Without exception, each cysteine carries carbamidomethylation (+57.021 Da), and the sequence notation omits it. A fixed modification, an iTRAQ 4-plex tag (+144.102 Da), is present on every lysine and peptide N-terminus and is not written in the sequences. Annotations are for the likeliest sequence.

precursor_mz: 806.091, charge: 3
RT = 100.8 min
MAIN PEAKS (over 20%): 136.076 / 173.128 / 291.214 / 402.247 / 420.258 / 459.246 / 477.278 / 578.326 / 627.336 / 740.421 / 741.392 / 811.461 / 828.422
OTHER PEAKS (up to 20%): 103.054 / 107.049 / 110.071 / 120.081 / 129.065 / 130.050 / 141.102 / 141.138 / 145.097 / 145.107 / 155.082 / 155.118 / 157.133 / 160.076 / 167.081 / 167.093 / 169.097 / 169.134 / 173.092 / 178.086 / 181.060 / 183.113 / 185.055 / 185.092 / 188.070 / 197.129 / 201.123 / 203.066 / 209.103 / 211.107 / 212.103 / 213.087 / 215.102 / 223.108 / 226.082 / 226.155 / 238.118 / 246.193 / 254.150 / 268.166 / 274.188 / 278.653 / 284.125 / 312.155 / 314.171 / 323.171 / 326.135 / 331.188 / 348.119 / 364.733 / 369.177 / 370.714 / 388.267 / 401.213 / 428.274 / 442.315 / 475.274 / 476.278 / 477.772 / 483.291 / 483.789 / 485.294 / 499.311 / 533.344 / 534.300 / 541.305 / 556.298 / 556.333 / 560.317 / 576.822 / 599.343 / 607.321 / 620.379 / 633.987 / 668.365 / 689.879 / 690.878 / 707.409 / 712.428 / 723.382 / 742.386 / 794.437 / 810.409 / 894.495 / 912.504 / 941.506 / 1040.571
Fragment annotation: 136.076 is imm Y, 141.102 is int PA-CO, 145.097 is int AT-CO, 155.082 is int AT-H2O, 169.097 is int PA, 173.092 is int AT, 173.128 is int TV-CO, 183.113 is int TV-H2O, 185.055 is int DS-H2O, 201.123 is int TV, 203.066 is int DS, 215.102 is int VD, 274.188 is y(1)-NH3, 291.214 is y(1), 331.188 is b(1), 402.247 is y(2)-H2O, 420.258 is y(2), 459.246 is b(2), 477.278 is y(3), 556.298 is b(3), 560.317 is y(4)-H2O, 578.326 is y(4), 599.343 is a(4), 627.336 is b(4), 712.428 is a(5), 740.421 is b(5), 741.392 is y(5), 794.437 is b(6)-NH3, 810.409 is y(6)-H2O, 811.461 is b(6), 828.422 is y(6), 894.495 is b(7)-H2O, 912.504 is b(7), 941.506 is y(7), 1040.571 is y(8)
What it could be: {"WQPAIATVDSYVISYTGEK": "99%"}
PTMs: only the fixed ones; Calculated mass: 2415.2566 Da; Backbone bonds with an ion: 15 of 18; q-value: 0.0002; Source protein: Tenascin (TNC, P24821); Protein's organism: Homo sapiens; Measured neutral mass: 2415.251 Da

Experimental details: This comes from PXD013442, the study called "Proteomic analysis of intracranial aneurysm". Taxonomy: Homo sapiens. Sample details: material: brain vessel tissue; groups in itraq mix: control and three intracranial aneurysm subgroups (pooled). Proteolysis was carried out with trypsin. Data were collected with HCD fragmentation on LTQ Orbitrap.